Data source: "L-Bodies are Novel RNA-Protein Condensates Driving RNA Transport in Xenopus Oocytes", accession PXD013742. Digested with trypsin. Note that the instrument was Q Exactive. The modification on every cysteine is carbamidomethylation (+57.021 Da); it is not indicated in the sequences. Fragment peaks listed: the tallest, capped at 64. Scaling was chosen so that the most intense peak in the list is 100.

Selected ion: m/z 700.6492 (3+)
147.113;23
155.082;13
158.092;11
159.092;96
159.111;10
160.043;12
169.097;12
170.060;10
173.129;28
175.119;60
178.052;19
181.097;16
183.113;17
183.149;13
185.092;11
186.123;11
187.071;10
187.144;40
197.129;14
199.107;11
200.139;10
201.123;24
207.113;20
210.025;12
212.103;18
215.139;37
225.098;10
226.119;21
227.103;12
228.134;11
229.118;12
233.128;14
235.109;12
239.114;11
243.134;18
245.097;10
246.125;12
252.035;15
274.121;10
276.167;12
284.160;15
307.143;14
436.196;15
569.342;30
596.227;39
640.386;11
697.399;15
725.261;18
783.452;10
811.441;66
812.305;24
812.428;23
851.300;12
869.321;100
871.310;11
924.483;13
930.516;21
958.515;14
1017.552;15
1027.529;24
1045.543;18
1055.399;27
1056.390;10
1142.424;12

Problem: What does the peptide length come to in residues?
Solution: The peptide has 18 residues.

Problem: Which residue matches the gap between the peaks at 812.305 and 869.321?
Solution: A residue mass of 57.021, that of glycine (G), matches the observed gap of 57.016.

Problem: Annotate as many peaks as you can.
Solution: 158.092 [y1-NH3+], 159.092 [Imm-W], 175.119 [y1+], 187.071 [internal-DA], 201.123 [internal-LD-CO], 207.113 [internal-FS-CO], 229.118 [internal-LD], 235.109 [internal-FS], 246.125 [internal-SW-CO], 274.121 [internal-SW], 276.167 [y2+], 436.196 [y3+], 569.342 [b5+], 596.227 [y4+], 640.386 [b6+], 697.399 [b7+], 725.261 [y5+], 783.452 [a8+], 811.441 [b8+], 812.305 [y6+], 851.300 [y7-H2O+], 869.321 [y7+], 930.516 [a9+], 958.515 [b9+], 1017.552 [a10+], 1027.529 [b10-H2O+], 1045.543 [b10+], 1055.399 [y8+], 1142.424 [y9+]

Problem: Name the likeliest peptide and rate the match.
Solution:
1. ALRLDAGNFSWGSECCTR, 0.99

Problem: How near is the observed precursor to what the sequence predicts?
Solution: Theory gives m/z 700.6510; the error is then -2.6 ppm.

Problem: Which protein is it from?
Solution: Small ribosomal subunit protein eS8 (rps8, Q7SYU0), residues 57 to 74; number of other genes with the same peptide: 4.